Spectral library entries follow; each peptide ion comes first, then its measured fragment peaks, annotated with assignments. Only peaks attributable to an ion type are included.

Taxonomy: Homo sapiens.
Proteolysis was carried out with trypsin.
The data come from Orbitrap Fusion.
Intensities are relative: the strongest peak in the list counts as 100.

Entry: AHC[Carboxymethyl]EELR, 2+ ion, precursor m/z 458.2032
110.071 : 29 (imm H)
112.087 : 3 (imm R-NH3)
158.092 : 7 (y1-NH3)
175.119 : 31 (y1)
181.109 : 22 (a2)
209.104 : 58 (b2)
241.082 : 2 (b4-H2O²⁺)
271.089 : 4 (int HC[Carboxymethyl]-CO)
271.177 : 4 (y2-NH3)
288.204 : 29 (y2)
291.067 : 4 (int C[Carboxymethyl]E)
299.082 : 4 (int HC[Carboxymethyl])
370.121 : 5 (b3)
417.247 : 7 (y3)
420.111 : 6 (int C[Carboxymethyl]EE)
422.687 : 46 (y6²⁺)
546.292 : 15 (y4)
689.302 : 5 (y5-H2O)
690.288 : 4 (y5-NH3)
707.309 : 100 (y5)
844.375 : 4 (y6)
Confidence: very strong